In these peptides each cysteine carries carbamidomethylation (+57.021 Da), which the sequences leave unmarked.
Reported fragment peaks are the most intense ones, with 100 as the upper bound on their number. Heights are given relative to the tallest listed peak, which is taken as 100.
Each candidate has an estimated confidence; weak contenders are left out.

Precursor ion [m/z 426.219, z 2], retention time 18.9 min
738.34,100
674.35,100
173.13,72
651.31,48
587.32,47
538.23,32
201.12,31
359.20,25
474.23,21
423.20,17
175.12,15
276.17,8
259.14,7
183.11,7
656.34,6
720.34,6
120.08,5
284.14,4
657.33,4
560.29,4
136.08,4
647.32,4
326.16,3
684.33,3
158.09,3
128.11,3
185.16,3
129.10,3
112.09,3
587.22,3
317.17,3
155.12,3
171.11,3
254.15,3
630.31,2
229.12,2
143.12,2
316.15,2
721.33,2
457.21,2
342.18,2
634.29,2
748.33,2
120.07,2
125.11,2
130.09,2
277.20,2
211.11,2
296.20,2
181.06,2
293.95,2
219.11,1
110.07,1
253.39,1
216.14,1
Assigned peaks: 175.12 y1 +R; 276.17 y2 +T; 423.20 y3 +M(+15.99); 538.23 y4 +D; 651.31 y5 +L; 326.16 y5^2; 738.34 y6 +S; 201.12 b2 +IS; 158.09 y1-NH3; 259.14 y2-NH3; 359.20 y3-CH4SO; 474.23 y4-CH4SO; 587.32 y5-CH4SO; 634.29 y5-NH3; 674.35 y6-CH4SO; 720.34 y6-H2O; 183.11 b2-H2O; 296.20 b3-H2O; 173.13 a2; 229.12 LD internal; 316.15 SLD internal; 112.09 imm R-NH3
Leading candidate: ISLDM(+15.99)TR [0.99]
PTMs: oxidation on M5

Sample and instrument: The digesting enzyme was trypsin. Precursors were fragmented using HCD; instrument: Q Exactive HF.